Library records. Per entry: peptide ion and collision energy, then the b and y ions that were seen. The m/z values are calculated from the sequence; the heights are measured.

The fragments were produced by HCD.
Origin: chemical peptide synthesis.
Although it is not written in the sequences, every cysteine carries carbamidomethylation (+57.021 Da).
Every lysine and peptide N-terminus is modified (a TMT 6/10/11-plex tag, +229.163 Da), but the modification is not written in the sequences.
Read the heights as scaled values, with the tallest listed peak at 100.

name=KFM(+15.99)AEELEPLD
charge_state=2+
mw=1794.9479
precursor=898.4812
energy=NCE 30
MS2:
* 1452.781[27.0] b(8)
* 1323.738[6.0] b(7)
* 1210.654[7.0] b(6)
* 1081.612[2.0] b(5)
* 831.962[15.0] b(10)^2
* 775.420[22.0] b(9)^2
* 734.497[2.0] b(2)
* 726.894[100.0] b(8)^2
* 662.373[30.0] b(7)^2
* 605.831[30.0] b(6)^2
* 587.428[4.0] b(1)
* 541.309[6.0] b(5)^2
* 473.224[5.0] y(4)
* 344.182[62.0] y(3)
* 247.129[12.0] y(2)
//

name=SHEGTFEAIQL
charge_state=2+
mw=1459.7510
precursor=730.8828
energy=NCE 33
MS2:
* 1201.605[8.0] b(9)
* 1088.521[17.0] b(8)
* 1017.484[10.0] b(7)
* 888.441[3.0] b(6)
* 741.373[8.0] b(5)
* 665.335[2.0] b(10)^2
* 640.325[3.0] b(4)
* 601.306[4.0] b(9)^2
* 583.304[6.0] b(3)
* 544.764[100.0] b(8)^2
* 509.246[76.0] b(7)^2
* 454.261[5.0] b(2)
* 444.724[10.0] b(6)^2
* 373.245[1.0] y(3)
* 371.190[10.0] b(5)^2
* 317.202[2.0] b(1)
* 260.160[9.0] y(2)
* 132.102[1.0] y(1)
//

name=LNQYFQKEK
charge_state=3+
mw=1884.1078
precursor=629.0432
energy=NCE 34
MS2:
* 1300.767[4.0] y(6)
* 1137.703[8.0] y(5)
* 1023.546[8.0] b(6)
* 990.635[8.0] y(4)
* 895.488[12.0] b(5)
* 862.576[14.0] y(3)
* 771.938[100.0] y(8)^2
* 755.427[40.0] b(8)^2
* 748.419[31.0] b(4)
* 714.916[22.0] y(7)^2
* 690.906[27.0] b(7)^2
* 650.887[50.0] y(6)^2
* 585.356[52.0] b(3)
* 569.355[52.0] y(5)^2
* 505.318[39.0] y(2)
* 495.821[31.0] y(4)^2
* 457.297[31.0] b(2)
* 431.792[36.0] y(3)^2
* 376.276[86.0] y(1)
* 343.254[78.0] b(1)
//

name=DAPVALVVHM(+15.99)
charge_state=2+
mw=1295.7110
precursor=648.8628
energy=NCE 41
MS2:
* 994.613[6.0] b(8)
* 895.545[27.0] b(7)
* 796.477[72.0] b(6)
* 683.393[100.0] b(5)
* 612.355[34.0] b(4)
* 513.287[8.0] b(3)
* 416.234[24.0] b(2)
* 402.181[2.0] y(3)
* 345.197[14.0] b(1)
* 303.112[18.0] y(2)
* 166.053[4.0] y(1)
//

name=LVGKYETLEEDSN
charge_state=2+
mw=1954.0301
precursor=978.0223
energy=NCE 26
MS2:
* 1362.840[1.0] b(8)
* 1148.708[3.0] b(6)
* 1019.665[2.0] b(5)
* 911.996[41.0] b(12)^2
* 868.480[100.0] b(11)^2
* 856.602[3.0] b(4)
* 810.966[33.0] b(10)^2
* 807.337[3.0] y(7)
* 746.445[34.0] b(9)^2
* 706.289[2.0] y(6)
* 681.924[18.0] b(8)^2
* 625.381[10.0] b(7)^2
* 593.205[3.0] y(5)
* 574.858[14.0] b(6)^2
* 499.344[2.0] b(3)
* 464.162[2.0] y(4)
* 442.323[11.0] b(2)
* 343.254[13.0] b(1)
* 335.120[1.0] y(3)
* 220.093[2.0] y(2)
* 133.061[1.0] y(1)
//

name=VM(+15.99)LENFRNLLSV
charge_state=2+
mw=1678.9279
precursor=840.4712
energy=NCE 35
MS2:
* 1362.740[4.3] b(9)
* 1351.704[10.1] y(11)
* 1204.668[33.3] y(10)
* 1091.584[23.2] y(9)
* 979.512[10.1] b(6)
* 962.542[43.5] y(8)
* 848.499[14.5] y(7)
* 832.444[39.1] b(5)
* 781.932[20.3] b(11)^2
* 738.416[26.1] b(10)^2
* 718.401[17.4] b(4)
* 701.430[10.1] y(6)
* 681.874[17.4] b(9)^2
* 625.332[10.1] b(8)^2
* 589.358[11.6] b(3)
* 568.310[14.5] b(7)^2
* 545.329[11.6] y(5)
* 476.274[17.4] b(2)
* 329.239[100.0] b(1)
* 318.202[5.8] y(3)
* 205.118[20.3] y(2)
* 118.086[2.9] y(1)
//

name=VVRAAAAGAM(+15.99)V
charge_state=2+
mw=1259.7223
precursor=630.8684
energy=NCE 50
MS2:
* 996.615[9.6] b(9)
* 925.578[25.3] b(8)
* 797.519[13.3] b(6)
* 726.482[10.8] b(5)
* 584.408[13.3] b(3)
* 498.811[14.5] b(9)^2
* 463.293[68.7] b(8)^2
* 434.782[21.7] b(7)^2
* 428.307[60.3] b(2)
* 399.263[20.5] b(6)^2
* 363.745[15.7] b(5)^2
* 329.239[100.0] b(1)
* 265.122[14.5] y(2)
* 118.086[22.9] y(1)
//

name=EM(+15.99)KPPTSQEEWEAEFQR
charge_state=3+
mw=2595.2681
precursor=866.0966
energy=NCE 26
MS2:
* 1733.777[5.3] y(14)
* 1438.623[21.1] y(11)
* 1351.591[5.3] y(10)
* 1223.533[15.8] y(9)
* 1211.585[21.1] b(16)^2
* 1147.556[15.8] b(15)^2
* 1119.539[15.8] y(16)^2
* 1094.490[21.1] y(8)
* 1074.022[57.9] b(14)^2
* 1046.021[10.5] y(15)^2
* 1009.501[26.3] b(13)^2
* 973.982[52.6] b(12)^2
* 965.448[36.8] y(7)
* 909.461[21.1] b(11)^2
* 863.506[10.5] b(3)
* 816.421[100.0] b(10)^2
* 779.368[15.8] y(6)
* 751.900[36.8] b(9)^2
* 687.379[26.3] b(8)^2
* 650.326[42.1] y(5)
* 623.349[15.8] b(7)^2
* 579.833[26.3] b(6)^2
* 579.289[5.3] y(4)
* 480.783[5.3] b(4)^2
* 450.246[36.8] y(3)
* 432.257[42.1] b(3)^2
* 359.213[15.8] b(1)
* 175.119[31.6] y(1)
//

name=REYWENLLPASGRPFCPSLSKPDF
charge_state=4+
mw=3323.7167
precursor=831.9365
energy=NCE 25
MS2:
* 1333.710[6.0] b(8)
* 1220.626[3.0] b(7)
* 1166.620[2.0] y(19)^2
* 1119.625[1.0] y(8)
* 1109.598[1.0] y(18)^2
* 1053.056[6.0] y(17)^2
* 996.514[100.0] y(16)^2
* 983.193[6.0] b(21)^3
* 947.988[4.0] y(15)^2
* 912.469[4.0] y(14)^2
* 868.953[1.0] y(13)^2
* 864.457[2.0] b(4)
* 835.097[1.0] b(19)^3
* 822.456[3.0] y(5)
* 797.402[1.0] b(18)^3
* 751.404[2.0] b(10)^2
* 736.040[1.0] b(16)^3
* 735.424[1.0] y(4)
* 715.885[2.0] b(9)^2
* 702.373[2.0] y(17)^3
* 667.359[100.0] b(8)^2
* 664.679[14.0] y(16)^3
* 610.817[31.0] b(7)^2
* 601.323[3.0] b(13)^3
* 560.316[1.0] y(8)^2
* 554.275[5.0] b(6)^2
* 497.253[6.0] b(5)^2
* 378.166[7.0] y(3)
* 258.161[1.0] b(2)^2
//